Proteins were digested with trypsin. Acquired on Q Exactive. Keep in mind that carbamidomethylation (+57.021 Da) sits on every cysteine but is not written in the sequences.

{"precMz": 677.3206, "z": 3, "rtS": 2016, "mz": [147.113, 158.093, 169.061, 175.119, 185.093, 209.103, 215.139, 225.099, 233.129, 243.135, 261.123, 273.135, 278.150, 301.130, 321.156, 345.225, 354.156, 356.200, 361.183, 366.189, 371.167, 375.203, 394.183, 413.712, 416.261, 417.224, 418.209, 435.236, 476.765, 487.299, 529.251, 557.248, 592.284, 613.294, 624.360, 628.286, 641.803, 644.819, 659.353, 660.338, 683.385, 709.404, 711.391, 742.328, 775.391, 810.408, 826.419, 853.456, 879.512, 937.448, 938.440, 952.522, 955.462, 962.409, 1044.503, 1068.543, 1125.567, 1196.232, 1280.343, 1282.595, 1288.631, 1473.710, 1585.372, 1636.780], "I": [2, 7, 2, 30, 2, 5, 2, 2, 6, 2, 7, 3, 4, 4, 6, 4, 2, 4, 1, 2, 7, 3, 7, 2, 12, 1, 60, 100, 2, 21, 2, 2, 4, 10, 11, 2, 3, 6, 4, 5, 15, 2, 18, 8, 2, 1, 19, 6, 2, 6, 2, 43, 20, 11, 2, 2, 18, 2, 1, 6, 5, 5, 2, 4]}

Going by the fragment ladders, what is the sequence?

The 3+ precursor at m/z 677.3206 corresponds to a neutral mass of 2028.940 Da.

Start at 19.018 (water plus a proton) and follow the y series from the C-terminus:
y1 175.119: +156.101 = R
y3 345.225: +170.106 = a gap that fits A + V, or G + L/I (order open)
y4 416.261: +71.036 = A
y5 487.299: +71.038 = A
y6 624.360: +137.061 = H
y7 711.391: +87.031 = S
y8 826.419: +115.028 = D
y9 955.462: +129.043 = E
y10 1068.543: +113.081 = L/I
y11 1125.567: +57.024 = G
y12 1288.631: +163.064 = Y
y14 1473.710: +185.079 = a gap that fits A + N, or G + Q (order open)
y15 1636.780: +163.070 = Y
Mass difference, last y ion to MH+: 393.17 = an unassigned stretch

b series read N-terminus first; origin at a proton (1.007):
b 394.183: +393.176 = an unassigned stretch
b 557.248: +163.065 = Y
b 628.286: +71.038 = A
b 742.328: +114.042 = N
b 962.409: +220.081 = a gap that fits G + Y (order open)

Reading, N- to C-terminus: {393.176}YANYGLEDSHAA{170.106}R (unresolved stretches are given as masses). L = Leu or Ile.

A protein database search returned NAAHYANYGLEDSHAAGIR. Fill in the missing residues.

- NAAH: calculated 393.176, observed 393.176
- GI: calculated 170.106, observed 170.106
Whole peptide: calculated 2028.940 Da, measured 2028.940.

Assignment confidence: very strong, 99%
Assigned peaks:
| m/z | ion |
|---|---|
| 175.12 | y1 |
| 345.23 | y3 |
| 416.26 | y4 |
| 487.30 | y5 |
| 624.36 | y6 |
| 711.39 | y7 |
| 356.20 | y7(2+) |
| 826.42 | y8 |
| 413.71 | y8(2+) |
| 955.46 | y9 |
| 1068.54 | y10 |
| 1125.57 | y11 |
| 1288.63 | y12 |
| 644.82 | y12(2+) |
| 1473.71 | y14 |
| 1636.78 | y15 |
| 394.18 | b4 |
| 557.25 | b5 |
| 628.29 | b6 |
| 742.33 | b7 |
| 962.41 | b9 |
| 937.45 | y9-H2O |
| 938.44 | y9-NH3 |
| 169.06 | b2-NH3 |
| 529.25 | b10-H2O(2+) |
| 158.09 | a2 |
| 366.19 | a4 |
| 209.10 | internal AH |
| 215.14 | internal LE-CO |
| 225.10 | internal SH |
| 243.14 | internal LE |
| 273.14 | internal HY-CO |
| 301.13 | internal HY |